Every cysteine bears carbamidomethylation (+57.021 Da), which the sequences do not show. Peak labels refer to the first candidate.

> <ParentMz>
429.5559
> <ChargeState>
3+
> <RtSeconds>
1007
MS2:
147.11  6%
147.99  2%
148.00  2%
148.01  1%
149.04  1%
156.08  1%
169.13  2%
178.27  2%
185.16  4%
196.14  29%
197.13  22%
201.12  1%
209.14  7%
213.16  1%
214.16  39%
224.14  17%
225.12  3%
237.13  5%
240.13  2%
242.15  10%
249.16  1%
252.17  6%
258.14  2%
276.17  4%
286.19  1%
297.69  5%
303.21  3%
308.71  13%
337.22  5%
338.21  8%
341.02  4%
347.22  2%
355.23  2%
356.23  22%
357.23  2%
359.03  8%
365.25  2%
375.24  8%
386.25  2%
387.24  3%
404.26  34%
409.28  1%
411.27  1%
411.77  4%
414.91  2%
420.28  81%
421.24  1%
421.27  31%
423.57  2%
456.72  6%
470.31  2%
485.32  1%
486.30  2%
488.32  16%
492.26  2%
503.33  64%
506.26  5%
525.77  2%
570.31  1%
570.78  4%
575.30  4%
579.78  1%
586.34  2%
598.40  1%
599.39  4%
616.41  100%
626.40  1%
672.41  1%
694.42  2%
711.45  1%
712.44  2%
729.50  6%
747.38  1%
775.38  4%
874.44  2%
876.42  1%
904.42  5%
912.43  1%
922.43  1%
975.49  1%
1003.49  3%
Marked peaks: 147.11 -> y1; 525.77 -> y9(2+); 575.30 -> y10(2+); 237.13 -> b2; 912.43 -> b8; 456.72 -> b8(2+); 506.26 -> b9(2+); 570.78 -> b10(2+); 258.14 -> y2-H2O; 209.14 -> a2
ID: HVESMRTAVEK, high, 90%
Mods: none; Theoretical neutral mass: 1285.6449 Da; Precursor error: +0.8 ppm; Share of listed intensity explained: 6%; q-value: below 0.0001; Neutral mass: 1285.646 Da; Order not fixed by the main ion series: E3-A8

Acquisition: Species listed for the study: Homo sapiens and Mus musculus. Recorded for this sample: genotype: JMJD5 wild type. Cleaved with trypsin. Setup: Orbitrap Fusion Lumos, HCD.